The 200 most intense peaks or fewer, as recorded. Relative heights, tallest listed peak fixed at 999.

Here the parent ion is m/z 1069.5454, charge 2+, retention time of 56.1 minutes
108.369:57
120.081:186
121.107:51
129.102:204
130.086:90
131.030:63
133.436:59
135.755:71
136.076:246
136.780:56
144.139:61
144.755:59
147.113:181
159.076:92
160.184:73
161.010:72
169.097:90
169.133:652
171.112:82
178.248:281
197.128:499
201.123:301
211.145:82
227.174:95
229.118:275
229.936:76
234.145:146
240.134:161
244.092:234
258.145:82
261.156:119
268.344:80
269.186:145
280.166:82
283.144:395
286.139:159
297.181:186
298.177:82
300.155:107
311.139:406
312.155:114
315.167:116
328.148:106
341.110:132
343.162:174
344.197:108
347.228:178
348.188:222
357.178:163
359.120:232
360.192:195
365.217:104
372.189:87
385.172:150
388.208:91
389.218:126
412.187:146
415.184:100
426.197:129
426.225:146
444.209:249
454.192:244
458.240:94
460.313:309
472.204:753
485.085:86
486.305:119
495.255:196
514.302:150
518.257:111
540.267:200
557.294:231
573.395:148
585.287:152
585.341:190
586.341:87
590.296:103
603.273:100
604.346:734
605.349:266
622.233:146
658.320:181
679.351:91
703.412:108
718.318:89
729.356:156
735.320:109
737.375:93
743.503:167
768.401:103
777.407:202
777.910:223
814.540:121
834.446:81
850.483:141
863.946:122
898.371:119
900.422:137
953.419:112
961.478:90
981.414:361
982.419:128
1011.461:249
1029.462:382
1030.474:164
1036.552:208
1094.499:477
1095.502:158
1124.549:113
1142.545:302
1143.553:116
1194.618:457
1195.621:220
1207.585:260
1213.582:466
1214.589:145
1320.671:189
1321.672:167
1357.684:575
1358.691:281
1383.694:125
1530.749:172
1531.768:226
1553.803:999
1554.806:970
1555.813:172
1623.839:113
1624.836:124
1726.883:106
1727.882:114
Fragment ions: y14+ (1553.803), y14+ iso1 (1554.806), b5+ (472.204), y12+ (1357.684), y11+ (1194.618), y4+ (460.313), a2+ (201.123), y12+ iso1 (1358.691), b2+ (229.118), a5+ (444.209), imm Y (136.076), b5-H2O+ (454.192), int. EGG (244.092), a6+ (557.294), y14++ iso1 (777.910), y11+ iso1 (1195.621), y9+ (1036.552), y1-H2O+ (129.102), y14++ (777.407), int. PVY (360.192), y1+ (147.113), y3+ (347.228), y14+ iso2 (1555.813), y7+ (743.503), int. IEGG (357.178), b6+ (585.287), y5+ (573.395), y2+ (234.145), y8+ (814.540), int. PVYGT (518.257), int. IEG (300.155), y14-H2O++ (768.401), b4+ (415.184), y12++ (679.351), y1-NH3+ (130.086)
Sequence: DIEGGLPVYGTC(cys)AGLILLSK
P(correct): 90%
Runners-up: nothing close
Modifications: cysteinylation on C12; Mass error: -1.7 ppm; Backbone bonds with an ion: 14 of 19; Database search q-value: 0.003; Taxon: Prevotella intermedia; Stretches of unproven order: D1-I2, E3-G4, P7-V8, G10-T11, G14-L15

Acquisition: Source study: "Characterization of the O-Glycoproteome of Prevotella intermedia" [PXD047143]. The sample is from Prevotella intermedia ATCC 25611 = DSM 20706. Recorded for this sample: strain: ATCC 25611. enzyme=trypsin. Analysis was carried out on Orbitrap Fusion Lumos.